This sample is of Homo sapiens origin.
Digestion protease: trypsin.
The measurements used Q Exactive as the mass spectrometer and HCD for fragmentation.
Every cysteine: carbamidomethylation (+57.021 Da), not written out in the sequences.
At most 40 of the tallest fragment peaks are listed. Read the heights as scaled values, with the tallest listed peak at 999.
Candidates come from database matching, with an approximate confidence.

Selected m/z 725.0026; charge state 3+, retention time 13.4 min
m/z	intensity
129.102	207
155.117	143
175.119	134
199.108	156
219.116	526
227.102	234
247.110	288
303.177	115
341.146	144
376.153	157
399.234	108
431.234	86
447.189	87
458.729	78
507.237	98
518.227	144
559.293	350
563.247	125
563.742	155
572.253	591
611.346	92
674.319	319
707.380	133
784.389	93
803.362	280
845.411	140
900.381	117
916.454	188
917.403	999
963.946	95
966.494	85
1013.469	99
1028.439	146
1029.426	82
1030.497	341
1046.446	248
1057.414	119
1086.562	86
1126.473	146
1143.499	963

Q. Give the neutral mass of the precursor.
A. Evaluating 3 × (m/z − 1.00728) gives 2171.986 Da.

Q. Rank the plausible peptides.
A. {"M(ox)VEAAKGAAANPENEDQQQR": "99%"}

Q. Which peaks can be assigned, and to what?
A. y7 at 917.40 | y9 at 1143.50 | y9++ at 572.25 | a2 at 219.12 | y4 at 559.29 | b11 at 1030.50 | y5 at 674.32 | b2 at 247.11 | y6 at 803.36 | y8 at 1046.45 | int(PE) at 227.10 | b10 at 916.45 | b3 at 376.15 | int(PE-CO) at 199.11 | y9-NH3++ at 563.74 | y8-H2O at 1028.44 | y9-NH3 at 1126.47 | int(NPE) at 341.15 | b5 at 518.23 | b9 at 845.41 | y1 at 175.12 | y9-H2O++ at 563.25 | y7-NH3 at 900.38 | y2 at 303.18 | b11-NH3++ at 507.24 | y18++ at 963.95 | b4 at 447.19 | y3 at 431.23 | b11-CH4SO at 966.49 | y8-NH3 at 1029.43 | b10++ at 458.73

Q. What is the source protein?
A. Talin-2 (TLN2, Q9Y4G6), residues 873 to 892.

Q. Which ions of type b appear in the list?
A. b2, b3, b4, b5, b9, b10 and b11.